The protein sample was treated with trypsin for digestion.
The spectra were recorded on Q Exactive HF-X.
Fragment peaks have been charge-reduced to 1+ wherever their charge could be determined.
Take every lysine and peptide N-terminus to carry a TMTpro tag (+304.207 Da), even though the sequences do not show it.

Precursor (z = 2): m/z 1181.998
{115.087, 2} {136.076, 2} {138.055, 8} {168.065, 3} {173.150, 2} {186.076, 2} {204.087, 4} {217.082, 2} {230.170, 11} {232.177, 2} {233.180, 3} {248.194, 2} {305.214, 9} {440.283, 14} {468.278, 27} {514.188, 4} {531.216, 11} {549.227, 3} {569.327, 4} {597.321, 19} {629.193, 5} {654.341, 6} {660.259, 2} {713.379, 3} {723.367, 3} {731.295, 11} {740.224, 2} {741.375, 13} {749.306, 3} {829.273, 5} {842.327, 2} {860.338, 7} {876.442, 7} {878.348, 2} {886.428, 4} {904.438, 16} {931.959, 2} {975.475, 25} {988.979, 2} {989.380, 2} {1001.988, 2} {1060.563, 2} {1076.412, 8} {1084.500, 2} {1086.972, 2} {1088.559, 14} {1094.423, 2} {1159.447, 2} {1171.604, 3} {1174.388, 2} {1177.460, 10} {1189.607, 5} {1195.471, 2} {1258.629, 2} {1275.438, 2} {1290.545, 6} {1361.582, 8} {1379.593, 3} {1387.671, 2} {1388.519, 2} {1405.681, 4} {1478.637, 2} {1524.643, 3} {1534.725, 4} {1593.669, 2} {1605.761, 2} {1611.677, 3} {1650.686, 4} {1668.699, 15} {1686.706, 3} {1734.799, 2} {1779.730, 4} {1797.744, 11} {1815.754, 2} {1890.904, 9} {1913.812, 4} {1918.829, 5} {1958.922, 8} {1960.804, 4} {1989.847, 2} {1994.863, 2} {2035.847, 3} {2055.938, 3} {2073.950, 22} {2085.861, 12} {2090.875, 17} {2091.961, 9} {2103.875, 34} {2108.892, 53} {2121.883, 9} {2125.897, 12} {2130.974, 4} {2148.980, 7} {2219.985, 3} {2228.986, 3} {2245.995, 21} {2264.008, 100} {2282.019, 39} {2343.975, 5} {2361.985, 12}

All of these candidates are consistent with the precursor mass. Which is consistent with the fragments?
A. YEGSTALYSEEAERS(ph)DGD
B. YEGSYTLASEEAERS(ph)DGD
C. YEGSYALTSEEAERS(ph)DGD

C (YEGSYALTSEEAERS(ph)DGD). b and y ions that find a matching peak: 14 for A, 15 for B and 19 for C.

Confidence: near certain, 99%
Interpreted peaks: 629.193 is y(5), 829.273 is y(7), 1174.388 is y(10), 1275.438 is y(11), 1388.519 is y(12), 468.278 is b(1), 597.321 is b(2), 654.341 is b(3), 741.375 is b(4), 904.438 is b(5), 975.475 is b(6), 1088.559 is b(7), 1189.607 is b(8), 1405.681 is b(10), 1534.725 is b(11), 1605.761 is b(12), 1734.799 is b(13), 1890.904 is b(14), 1086.972 is b(16)++, 531.216 is y(5)-H3PO4, 660.259 is y(6)-H3PO4, 740.224 is y(6)-H2O, 731.295 is y(7)-H3PO4, 860.338 is y(8)-H3PO4, 989.380 is y(9)-H3PO4, 1076.412 is y(10)-H3PO4, 1177.460 is y(11)-H3PO4, 1290.545 is y(12)-H3PO4, 1361.582 is y(13)-H3PO4, 1524.643 is y(14)-H3PO4, 1611.677 is y(15)-H3PO4, 1668.699 is y(16)-H3PO4, 1797.744 is y(17)-H3PO4, 723.367 is b(4)-H2O, 886.428 is b(5)-H2O, 1171.604 is b(8)-H2O, 1258.629 is b(9)-H2O, 1387.671 is b(10)-H2O, 440.283 is a(1), 569.327 is a(2), 713.379 is a(4), 876.442 is a(5), 1060.563 is a(7), 136.076 is immonium Y, 305.214 is cleaved tag